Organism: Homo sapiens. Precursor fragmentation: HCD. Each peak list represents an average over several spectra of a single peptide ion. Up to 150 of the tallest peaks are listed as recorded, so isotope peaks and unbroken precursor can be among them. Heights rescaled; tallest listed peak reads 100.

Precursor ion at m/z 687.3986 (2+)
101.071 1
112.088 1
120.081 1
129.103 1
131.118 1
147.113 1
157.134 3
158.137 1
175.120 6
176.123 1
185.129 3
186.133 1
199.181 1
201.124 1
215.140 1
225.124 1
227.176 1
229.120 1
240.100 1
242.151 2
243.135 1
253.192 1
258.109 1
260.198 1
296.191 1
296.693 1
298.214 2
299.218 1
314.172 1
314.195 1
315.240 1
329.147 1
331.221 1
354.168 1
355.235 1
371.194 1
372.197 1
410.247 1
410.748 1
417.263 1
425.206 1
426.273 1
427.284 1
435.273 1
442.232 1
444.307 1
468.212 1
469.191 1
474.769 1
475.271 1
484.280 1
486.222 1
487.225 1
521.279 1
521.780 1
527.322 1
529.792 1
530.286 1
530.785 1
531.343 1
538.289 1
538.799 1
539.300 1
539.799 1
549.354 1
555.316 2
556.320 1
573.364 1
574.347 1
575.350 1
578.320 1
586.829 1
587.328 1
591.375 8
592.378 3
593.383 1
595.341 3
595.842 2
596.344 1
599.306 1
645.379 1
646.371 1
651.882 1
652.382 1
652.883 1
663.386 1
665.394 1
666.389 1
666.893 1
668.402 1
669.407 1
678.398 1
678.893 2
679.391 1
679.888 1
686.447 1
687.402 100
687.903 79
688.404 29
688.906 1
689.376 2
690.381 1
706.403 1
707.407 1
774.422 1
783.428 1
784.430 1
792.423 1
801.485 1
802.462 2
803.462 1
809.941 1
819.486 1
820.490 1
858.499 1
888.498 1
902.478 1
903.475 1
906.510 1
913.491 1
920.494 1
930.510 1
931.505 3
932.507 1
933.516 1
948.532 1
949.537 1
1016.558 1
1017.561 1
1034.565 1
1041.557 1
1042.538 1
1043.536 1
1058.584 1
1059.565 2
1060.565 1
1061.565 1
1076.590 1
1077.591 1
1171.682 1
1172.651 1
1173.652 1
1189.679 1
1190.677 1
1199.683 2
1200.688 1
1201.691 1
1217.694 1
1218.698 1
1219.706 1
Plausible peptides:
  ALIQEIDFLRR, probability 99%
Modifications: none | Chemical formula: C62H104N18O17 | Calculated mass: 1372.7827 Da | Stretches of unproven order: none
Fragment annotation: 175.120 is y1, 331.221 is y2, 444.307 is y3, 591.375 is y4, 706.403 is y5, 819.486 is y6, 410.247 is y6++, 948.532 is y7, 474.769 is y7++, 1076.590 is y8, 538.799 is y8++, 1189.679 is y9, 595.341 is y9++, 651.882 is y10++, 185.129 is b2, 298.214 is b3, 426.273 is b4, 555.316 is b5, 668.402 is b6, 783.428 is b7, 1199.683 is b10, 314.195 is y2-NH3, 427.284 is y3-NH3, 573.364 is y4-H2O, 574.347 is y4-NH3, 689.376 is y5-NH3, 802.462 is y6-NH3, 931.505 is y7-NH3, 1058.584 is y8-H2O, 1059.565 is y8-NH3, 529.792 is y8-H2O++, 530.286 is y8-NH3++, 1172.651 is y9-NH3, 586.829 is y9-NH3++, 538.289 is b5-NH3, 157.134 is a2, 527.322 is a5, 1171.682 is a10, 678.398 is p-H2O++, 678.893 is p-NH3++, 687.402 is p++, 199.181 is internal-LI-CO, 201.124 is internal-ID-CO, 215.140 is internal-EI-CO, 225.124 is internal-EI-H2O, 227.176 is internal-LI, 229.120 is internal-ID, 240.100 is internal-QE-H2O, 242.151 is internal-IQ, 243.135 is internal-EI, 258.109 is internal-QE, 355.235 is internal-LIQ, 371.194 is internal-IQE, 417.263 is internal-FLR, 484.280 is internal-LIQE, 486.222 is internal-QEID, 101.071 is immonium Q, 112.088 is immonium R-NH3, 120.081 is immonium F, 158.137 is a2 13C, 176.123 is y1 13C, 186.133 is b2 13C, 299.218 is b3 13C, 372.197 is internal-IQE 13C, 410.748 is y6++ 13C, 475.271 is y7++ 13C, 487.225 is internal-QEID 13C, 530.785 is y8-NH3++ 13C, 539.300 is y8++ 13C, 539.799 is y8++ 13C2, 556.320 is b5 13C, 575.350 is y4-NH3 13C, 587.328 is y9-NH3++ 13C, 592.378 is y4 13C, 593.383 is y4 13C2, 595.842 is y9++ 13C, 596.344 is y9++ 13C2, 652.382 is y10++ 13C, 652.883 is y10++ 13C2, 669.407 is b6 13C, 679.391 is p-NH3++ 13C, 679.888 is p-NH3++ 13C2, 687.903 is p++ 13C, 688.404 is p++ 13C2, 688.906 is p++ 13C3, 690.381 is y5-NH3 13C, 707.407 is y5 13C, 784.430 is b7 13C, 803.462 is y6-NH3 13C, 820.490 is y6 13C, 932.507 is y7-NH3 13C, 933.516 is y7-NH3 13C2, 949.537 is y7 13C, 1060.565 is y8-NH3 13C, 1061.565 is y8-NH3 13C2, 1077.591 is y8 13C, 1173.652 is y9-NH3 13C, 1190.677 is y9 13C, 1200.688 is b10 13C, 1201.691 is b10 13C2